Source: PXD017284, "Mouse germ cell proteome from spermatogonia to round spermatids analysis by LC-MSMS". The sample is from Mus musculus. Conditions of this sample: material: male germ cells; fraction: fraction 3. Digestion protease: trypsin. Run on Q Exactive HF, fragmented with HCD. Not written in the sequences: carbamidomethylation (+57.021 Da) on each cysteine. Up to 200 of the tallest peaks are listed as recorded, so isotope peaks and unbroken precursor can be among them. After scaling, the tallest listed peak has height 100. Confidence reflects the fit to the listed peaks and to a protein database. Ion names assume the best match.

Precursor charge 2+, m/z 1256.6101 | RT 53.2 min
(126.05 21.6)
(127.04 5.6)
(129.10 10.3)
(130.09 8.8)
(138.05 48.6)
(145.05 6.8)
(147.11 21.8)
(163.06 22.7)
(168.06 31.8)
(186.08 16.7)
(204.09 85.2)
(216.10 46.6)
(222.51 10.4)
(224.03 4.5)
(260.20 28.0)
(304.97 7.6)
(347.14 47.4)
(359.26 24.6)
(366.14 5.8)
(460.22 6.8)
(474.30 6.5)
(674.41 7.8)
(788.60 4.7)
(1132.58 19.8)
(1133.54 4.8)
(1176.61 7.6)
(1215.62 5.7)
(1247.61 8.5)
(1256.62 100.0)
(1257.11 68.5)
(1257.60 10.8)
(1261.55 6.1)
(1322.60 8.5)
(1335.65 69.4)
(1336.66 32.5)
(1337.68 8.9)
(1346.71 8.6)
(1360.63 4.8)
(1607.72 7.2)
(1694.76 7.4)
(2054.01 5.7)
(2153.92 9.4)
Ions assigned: 147.11 = y1 +K; 260.20 = y2 +L; 359.26 = y3 +V; 474.30 = y4 +D; 674.41 = y6 +SL; 1346.71 = y13; 216.10 = b2 +TN; 347.14 = b3 +M; 460.22 = b4 +L; 1322.60 = b13; 1694.76 = b17; 129.10 = y1-H2O; 130.09 = y1-NH3; 1247.61 = precursor-H2O++; 1256.62 = precursor++; 1257.11 = precursor++ isotope; 1257.60 = precursor++ 2nd isotope
Best match: TNMLSSSTASADRPSSTGSSLDVLK
Reliability: 90%
Close rivals: none found
Chemical formula: C101H174N30O42S
Monoisotopic mass: 2511.2123 Da
Precursor error: -2.6 ppm
Explained intensity: 48%
Source protein: Spindle and centriole-associated protein 1 (Spice1, Q8C804)
Residues: 313-337
Observed mass: 2511.206 Da
Order not shown by the fragments: T1-N2, S5-D12, P14-T17, G18-S19, S20-L21